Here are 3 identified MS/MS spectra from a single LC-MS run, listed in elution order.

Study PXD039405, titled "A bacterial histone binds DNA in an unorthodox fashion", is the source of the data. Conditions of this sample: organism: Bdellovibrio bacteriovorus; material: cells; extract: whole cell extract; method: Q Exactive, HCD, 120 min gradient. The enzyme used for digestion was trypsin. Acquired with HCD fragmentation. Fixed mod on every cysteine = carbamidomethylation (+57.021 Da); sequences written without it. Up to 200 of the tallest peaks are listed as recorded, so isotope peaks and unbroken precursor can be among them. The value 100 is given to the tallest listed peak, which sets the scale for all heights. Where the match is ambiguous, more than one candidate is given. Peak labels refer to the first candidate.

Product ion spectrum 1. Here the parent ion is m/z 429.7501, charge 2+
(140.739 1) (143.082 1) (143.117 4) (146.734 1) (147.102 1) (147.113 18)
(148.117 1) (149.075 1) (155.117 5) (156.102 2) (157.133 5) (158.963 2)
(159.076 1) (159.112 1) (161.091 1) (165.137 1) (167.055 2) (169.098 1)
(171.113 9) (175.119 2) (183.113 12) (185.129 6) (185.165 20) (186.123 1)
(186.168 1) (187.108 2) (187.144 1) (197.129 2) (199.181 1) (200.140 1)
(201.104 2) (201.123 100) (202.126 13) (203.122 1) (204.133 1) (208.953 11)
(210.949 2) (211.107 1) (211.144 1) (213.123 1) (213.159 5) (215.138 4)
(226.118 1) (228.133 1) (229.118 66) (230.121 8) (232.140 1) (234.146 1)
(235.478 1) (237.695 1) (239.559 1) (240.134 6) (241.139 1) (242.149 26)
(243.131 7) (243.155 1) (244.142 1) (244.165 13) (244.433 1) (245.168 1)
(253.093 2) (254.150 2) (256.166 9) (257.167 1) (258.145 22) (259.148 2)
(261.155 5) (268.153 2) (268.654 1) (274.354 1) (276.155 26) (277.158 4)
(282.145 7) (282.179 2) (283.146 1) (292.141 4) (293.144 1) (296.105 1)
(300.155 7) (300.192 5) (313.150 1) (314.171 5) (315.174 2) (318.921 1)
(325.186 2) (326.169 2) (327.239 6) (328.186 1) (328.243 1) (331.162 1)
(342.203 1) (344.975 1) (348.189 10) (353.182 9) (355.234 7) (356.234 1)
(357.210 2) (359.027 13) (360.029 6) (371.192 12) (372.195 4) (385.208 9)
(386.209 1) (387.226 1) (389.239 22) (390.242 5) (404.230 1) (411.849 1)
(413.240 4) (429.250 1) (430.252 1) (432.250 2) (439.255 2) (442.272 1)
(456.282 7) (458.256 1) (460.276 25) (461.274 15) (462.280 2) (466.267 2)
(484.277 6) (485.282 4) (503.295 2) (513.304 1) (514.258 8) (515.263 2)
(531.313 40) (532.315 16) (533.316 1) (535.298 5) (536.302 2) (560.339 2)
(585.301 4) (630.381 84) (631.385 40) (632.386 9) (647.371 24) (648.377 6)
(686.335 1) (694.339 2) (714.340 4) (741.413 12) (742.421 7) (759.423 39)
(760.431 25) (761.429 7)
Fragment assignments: 147.113 y_1; 276.155 y_2; 389.239 y_3; 460.276 y_4; 531.313 y_5; 630.381 y_6; 759.423 y_7; 229.118 b_2; 328.186 b_3; 258.145 y_2-H2O; 513.304 y_5-H2O; 741.413 y_7-H2O; 211.107 b_2-H2O; 201.123 a_2; 300.192 a_3; 143.082 internal AA; 143.117 internal VA-CO; 157.133 internal AL-CO; 171.113 internal VA; 185.129 internal AL; 215.138 internal LE-CO; 242.149 internal VAA; 243.131 internal LE; 256.166 internal AAL; 282.145 internal EVA-H2O; 300.155 internal EVA; 314.171 internal ALE; 355.234 internal VAAL; 371.192 internal EVAA; 385.208 internal AALE; 148.117 y_1 isotope; 202.126 a_2 isotope; 230.121 b_2 isotope; 243.155 internal VAA isotope; 257.167 internal AAL isotope; 259.148 y_2-H2O isotope; 277.158 y_2 isotope; 283.146 internal EVA-H2O isotope; 315.174 internal ALE isotope; 356.234 internal VAAL isotope; 372.195 internal EVAA isotope; 386.209 internal AALE isotope; 390.242 y_3 isotope; 532.315 y_5 isotope; 533.316 y_5 2nd isotope; 631.385 y_6 isotope; 632.386 y_6 2nd isotope; 742.421 y_7-H2O isotope; 760.431 y_7 isotope; 761.429 y_7 2nd isotope
Putative peptide: VEVAALEK
How sure: 0.99
Modifications: none | Formula: C38H67N9O13 | Precursor neutral mass: 857.486 Da
Probable second peptide in the scan: VLSVISNK (2+, m/z 430.27): 213.159 b_2; 261.155 y_2; 348.189 y_3; 461.274 y_4; 560.339 y_5; 647.371 y_6

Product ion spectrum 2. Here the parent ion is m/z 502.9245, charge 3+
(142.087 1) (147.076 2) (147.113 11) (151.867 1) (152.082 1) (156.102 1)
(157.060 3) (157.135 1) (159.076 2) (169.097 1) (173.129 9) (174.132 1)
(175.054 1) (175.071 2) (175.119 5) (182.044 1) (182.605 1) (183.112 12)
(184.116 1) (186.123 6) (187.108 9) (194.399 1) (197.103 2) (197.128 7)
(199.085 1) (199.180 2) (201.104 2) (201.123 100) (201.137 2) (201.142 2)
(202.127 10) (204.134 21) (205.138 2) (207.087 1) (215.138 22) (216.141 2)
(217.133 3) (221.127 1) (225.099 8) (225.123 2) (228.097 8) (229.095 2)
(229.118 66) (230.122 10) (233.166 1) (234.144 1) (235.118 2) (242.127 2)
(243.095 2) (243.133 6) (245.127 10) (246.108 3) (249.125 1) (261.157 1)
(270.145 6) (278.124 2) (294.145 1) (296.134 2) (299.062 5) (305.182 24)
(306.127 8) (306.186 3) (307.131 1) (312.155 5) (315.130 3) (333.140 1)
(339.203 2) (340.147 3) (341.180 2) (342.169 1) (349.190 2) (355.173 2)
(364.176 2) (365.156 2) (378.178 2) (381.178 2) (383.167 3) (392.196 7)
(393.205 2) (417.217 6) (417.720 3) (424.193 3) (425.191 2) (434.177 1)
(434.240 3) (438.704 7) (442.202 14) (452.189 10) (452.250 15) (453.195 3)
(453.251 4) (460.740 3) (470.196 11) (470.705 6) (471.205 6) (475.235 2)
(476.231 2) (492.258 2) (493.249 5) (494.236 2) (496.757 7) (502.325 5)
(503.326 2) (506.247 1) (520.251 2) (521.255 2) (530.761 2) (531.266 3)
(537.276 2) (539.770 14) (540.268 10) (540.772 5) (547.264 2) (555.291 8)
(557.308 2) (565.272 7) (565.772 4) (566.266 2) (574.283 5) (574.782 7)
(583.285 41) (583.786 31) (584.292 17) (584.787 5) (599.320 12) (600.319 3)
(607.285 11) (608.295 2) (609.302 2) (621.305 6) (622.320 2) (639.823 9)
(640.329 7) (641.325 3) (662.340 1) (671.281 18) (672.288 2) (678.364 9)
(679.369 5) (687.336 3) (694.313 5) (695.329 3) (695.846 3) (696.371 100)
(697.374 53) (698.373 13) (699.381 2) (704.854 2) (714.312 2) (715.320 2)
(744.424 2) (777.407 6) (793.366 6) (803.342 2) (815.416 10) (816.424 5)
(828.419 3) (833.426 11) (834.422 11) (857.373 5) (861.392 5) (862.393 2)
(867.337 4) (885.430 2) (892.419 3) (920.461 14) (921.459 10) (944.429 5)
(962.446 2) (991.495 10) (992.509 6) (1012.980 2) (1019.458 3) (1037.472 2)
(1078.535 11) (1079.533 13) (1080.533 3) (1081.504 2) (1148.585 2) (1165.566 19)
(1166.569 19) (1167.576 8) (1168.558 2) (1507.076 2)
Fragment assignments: 147.113 y_1; 204.134 y_2; 305.182 y_3; 452.250 y_4; 599.320 y_5; 696.371 y_6; 833.426 y_7; 417.217 y_7++; 920.461 y_8; 460.740 y_8++; 991.495 y_9; 1078.535 y_10; 539.770 y_10++; 1165.566 y_11; 583.285 y_11++; 639.823 y_12++; 229.118 b_2; 186.123 y_2-H2O; 187.108 y_2-NH3; 434.240 y_4-H2O; 678.364 y_6-H2O; 815.416 y_7-H2O; 530.761 y_10-H2O++; 574.283 y_11-H2O++; 201.123 a_2; 147.076 internal SS-CO; 157.060 internal SS-H2O; 159.076 internal SA; 175.071 internal SS; 197.103 internal SH-CO; 207.087 internal SH-H2O; 215.138 internal EI-CO; 217.133 internal PF-CO; 221.127 internal FT-CO; 225.099 internal SH; 225.123 internal EI-H2O; 228.097 internal SSA-H2O; 235.118 internal HP; 243.133 internal EI; 245.127 internal PF; 246.108 internal SSA; 249.125 internal FT; 278.124 internal ASH-H2O; 296.134 internal ASH; 333.140 internal SSAS; 383.167 internal SASH; 392.196 internal PFF; 202.127 a_2 isotope; 205.138 y_2 isotope; 216.141 internal EI-CO isotope; 230.122 b_2 isotope; 306.186 y_3 isotope; 417.720 y_7++ isotope; 453.251 y_4 isotope; 540.268 y_10++ isotope; 540.772 y_10++ 2nd isotope; 574.782 y_11-H2O++ isotope; 583.786 y_11++ isotope; 584.292 y_11++ 2nd isotope; 600.319 y_5 isotope; 640.329 y_12++ isotope; 679.369 y_6-H2O isotope; 697.374 y_6 isotope; 698.373 y_6 2nd isotope; 699.381 y_6 3rd isotope; 816.424 y_7-H2O isotope; 834.422 y_7 isotope; 921.459 y_8 isotope; 1079.533 y_10 isotope; 1080.533 y_10 2nd isotope; 1166.569 y_11 isotope; 1167.576 y_11 2nd isotope
Putative peptide: VEISSASHPFFTGK
How sure: 0.99
Modifications: none | Formula: C69H103N17O21 | Precursor neutral mass: 1505.752 Da

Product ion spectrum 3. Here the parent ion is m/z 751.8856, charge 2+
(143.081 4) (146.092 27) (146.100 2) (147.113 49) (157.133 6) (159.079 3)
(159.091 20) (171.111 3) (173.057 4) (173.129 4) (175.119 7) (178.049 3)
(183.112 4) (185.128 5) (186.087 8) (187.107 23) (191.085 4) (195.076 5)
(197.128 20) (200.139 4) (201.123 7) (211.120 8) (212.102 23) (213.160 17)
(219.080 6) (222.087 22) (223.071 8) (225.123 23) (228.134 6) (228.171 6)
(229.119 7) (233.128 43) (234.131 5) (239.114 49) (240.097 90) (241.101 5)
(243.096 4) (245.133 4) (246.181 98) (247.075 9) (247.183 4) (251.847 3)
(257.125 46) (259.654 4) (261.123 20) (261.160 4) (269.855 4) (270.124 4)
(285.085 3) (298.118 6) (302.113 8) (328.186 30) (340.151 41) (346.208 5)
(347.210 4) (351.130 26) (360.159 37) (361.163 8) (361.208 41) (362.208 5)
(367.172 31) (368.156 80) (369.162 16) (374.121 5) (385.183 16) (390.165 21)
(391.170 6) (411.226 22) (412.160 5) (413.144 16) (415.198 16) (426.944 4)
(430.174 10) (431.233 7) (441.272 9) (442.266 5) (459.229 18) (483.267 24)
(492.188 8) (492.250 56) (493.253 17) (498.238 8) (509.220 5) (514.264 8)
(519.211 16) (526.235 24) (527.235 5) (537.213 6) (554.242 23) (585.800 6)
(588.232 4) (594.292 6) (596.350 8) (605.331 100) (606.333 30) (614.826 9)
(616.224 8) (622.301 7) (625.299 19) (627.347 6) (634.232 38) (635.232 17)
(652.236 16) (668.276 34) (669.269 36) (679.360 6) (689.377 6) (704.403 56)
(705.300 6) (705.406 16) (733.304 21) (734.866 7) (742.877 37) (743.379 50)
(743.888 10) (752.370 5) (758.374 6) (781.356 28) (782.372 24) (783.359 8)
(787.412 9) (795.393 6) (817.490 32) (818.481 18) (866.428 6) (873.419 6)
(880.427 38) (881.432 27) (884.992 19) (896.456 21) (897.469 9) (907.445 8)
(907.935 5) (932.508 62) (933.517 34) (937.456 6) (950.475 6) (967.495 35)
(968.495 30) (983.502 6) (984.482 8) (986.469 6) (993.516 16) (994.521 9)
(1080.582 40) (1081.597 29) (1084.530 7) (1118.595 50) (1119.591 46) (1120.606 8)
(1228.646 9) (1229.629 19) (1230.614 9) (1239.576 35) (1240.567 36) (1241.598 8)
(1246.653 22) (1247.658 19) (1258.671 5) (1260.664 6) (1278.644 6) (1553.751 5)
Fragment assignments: 147.113 y_1; 246.181 y_2; 361.208 y_3; 492.250 y_4; 605.331 y_5; 704.403 y_6; 817.490 y_7; 932.508 y_8; 1118.595 y_9; 1246.653 y_10; 257.125 b_2; 385.183 b_3; 228.171 y_2-H2O; 1228.646 y_10-H2O; 1229.629 y_10-NH3; 614.826 y_10-H2O++; 239.114 b_2-H2O; 240.097 b_2-NH3; 367.172 b_3-H2O; 368.156 b_3-NH3; 554.242 b_4-NH3; 668.276 b_5-H2O; 669.269 b_5-NH3; 781.356 b_6-H2O; 880.427 b_7-H2O; 993.516 b_8-H2O; 1239.576 b_10-H2O; 1240.567 b_10-NH3; 742.877 prec-H2O++; 743.379 prec-NH3++; 201.123 internal DL-CO; 213.160 internal LV; 219.080 internal MD-CO; 229.119 internal DL; 245.133 internal LM; 247.075 internal MD; 302.113 internal WD; 328.186 internal DLV; 360.159 internal LMD; 415.198 internal WDL; 430.174 internal QWD; 441.272 internal DLVL; 459.229 internal VLMD; 514.264 internal WDLV; 159.091 immonium W; 241.101 b_2-NH3 isotope; 247.183 y_2 isotope; 361.163 internal LMD isotope; 362.208 y_3 isotope; 369.162 b_3-NH3 isotope; 493.253 y_4 isotope; 606.333 y_5 isotope; 705.406 y_6 isotope; 743.888 prec-NH3++ isotope; 881.432 b_7-H2O isotope; 933.517 y_8 isotope; 994.521 b_8-H2O isotope; 1119.591 y_9 isotope; 1247.658 y_10 isotope
Putative peptide: QQQWDLVLMDVK
How sure: 0.99
Modifications: none | Formula: C67H107N17O20S | Precursor neutral mass: 1501.757 Da